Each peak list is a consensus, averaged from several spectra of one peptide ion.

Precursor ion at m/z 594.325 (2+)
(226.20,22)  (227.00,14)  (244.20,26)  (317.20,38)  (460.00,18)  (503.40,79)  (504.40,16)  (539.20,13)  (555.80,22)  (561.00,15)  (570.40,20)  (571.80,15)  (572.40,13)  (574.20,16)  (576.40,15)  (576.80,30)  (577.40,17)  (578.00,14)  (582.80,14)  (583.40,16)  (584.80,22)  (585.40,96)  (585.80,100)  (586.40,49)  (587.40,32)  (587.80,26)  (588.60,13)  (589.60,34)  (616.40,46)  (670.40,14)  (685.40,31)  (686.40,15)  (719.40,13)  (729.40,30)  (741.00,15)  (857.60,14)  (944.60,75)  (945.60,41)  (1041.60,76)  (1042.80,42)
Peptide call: DQSQLIWGIK - secure
Mods: none
Matched intensity: 51%
From protein: Poly [ADP-ribose] polymerase 1 (parp1, Q5RHR0)
Organism: Danio rerio
Marked peaks:
y3	317.20
y4	503.40
y5	616.40
y6	729.40
y7	857.60
y8	944.60
b2	244.20
b5	572.40
b6	685.40
b9	1041.60
b2-H2O	226.20
precursor-H2O(2+)	585.80
y4 13C	504.40
b6 13C	686.40
y8 13C	945.60

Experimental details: organism=Danio rerio. Peptide fragmentation: CID. Fragments were measured at unit resolution, so match them within 0.5 m/z.